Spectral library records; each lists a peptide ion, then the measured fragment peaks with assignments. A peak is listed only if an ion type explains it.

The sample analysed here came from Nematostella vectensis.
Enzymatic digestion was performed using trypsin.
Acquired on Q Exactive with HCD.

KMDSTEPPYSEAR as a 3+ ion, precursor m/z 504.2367
136.076 38 Imm-Y
161.093 13 internal ST-CO
175.119 20 y1
189.088 14 internal ST
195.113 8 internal PP
217.082 3 internal SE
246.157 35 y2
251.102 9 internal YS
361.678 30 y6++
410.205 64 y7++
462.235 40 y4
545.237 10 b5-H2O
563.247 7 b5
625.295 44 y5
674.284 15 b6-H2O
692.293 46 b6
722.349 100 y6
789.339 7 b7
819.395 26 y7
Confidence in the match: 99%

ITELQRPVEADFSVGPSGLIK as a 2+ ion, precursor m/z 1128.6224
224.103 7 internal GPS-H2O
235.108 8 internal FS
242.115 20 internal GPS
260.198 42 y2
299.136 8 internal GPSG
326.173 7 b3-H2O
355.199 10 internal PSGL
373.286 5 y3
430.304 34 y4
468.284 5 internal PSGLI
614.390 36 y6
671.410 100 y7
691.360 5 b12-H2O++
734.872 7 b13-H2O++
741.429 31 b6
770.483 9 y8
857.514 15 y9
1004.582 58 y10
1066.591 28 b9
1119.616 31 y11
1137.632 6 b10
1138.632 7 b10 iso1
1190.657 8 y12
1252.658 85 b11
1399.716 19 b12
1486.761 20 b13
1515.815 26 y15
1557.840 27 a14
1585.831 87 b14
1642.842 39 b15
1883.948 8 b18
1997.053 9 b19
Confidence in the match: 99%

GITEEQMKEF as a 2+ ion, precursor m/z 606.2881
84.045 13 Imm-E-H2O
84.081 13 Imm-K-NH3
86.097 100 Imm-L/I
101.072 12 Imm-Q
102.056 12 Imm-E
104.054 7 Imm-M
120.081 41 Imm-F
143.118 86 a2
166.087 27 y1
171.113 36 b2
254.150 14 b3-H2O
272.160 7 b3
277.118 17 y2-H2O
360.140 9 internal TEE
423.225 13 y3
554.265 9 y4
811.364 10 y6
1041.459 13 y8
Confidence in the match: 99%

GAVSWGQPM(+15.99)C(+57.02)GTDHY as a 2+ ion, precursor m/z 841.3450
129.066 9 b2
136.076 35 Imm-Y
159.092 35 Imm-W
182.081 7 y1
228.136 16 b3
297.157 9 b4-H2O
315.167 10 b4
319.142 8 y2
459.200 11 internal SWGQ
483.240 10 b5-H2O
592.236 9 y5
718.771 11 y12-H2O++
752.275 11 y6
932.362 51 y8-CH4SO
996.351 100 y8
1117.436 12 y10-CH4SO
1181.446 42 y10
Confidence in the match: 85%
Alternatives: GAVSWGQP(+15.99)MC(+57.02)GTDHY (15%)

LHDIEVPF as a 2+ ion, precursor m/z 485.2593
70.066 100 Imm-P
72.082 22 Imm-V
84.045 7 Imm-E-H2O
86.097 74 Imm-L/I
102.056 8 Imm-E
110.072 6 Imm-H
120.081 12 Imm-F
166.086 2 y1
197.129 4 internal VP
201.124 4 internal DI-CO
215.140 6 internal IE-CO
225.124 2 internal IE-H2O
229.118 6 internal DI
243.135 2 internal IE
251.151 14 b2
253.094 5 internal HD
263.140 91 y2
348.167 2 b3-H2O
358.162 2 internal DIE
366.178 15 b3
451.266 1 a4
479.263 7 b4
495.222 4 internal HDIE
580.312 1 a5
608.306 23 b5
679.377 5 a6
689.358 1 b6-H2O
707.376 18 b6
Confidence in the match: 98%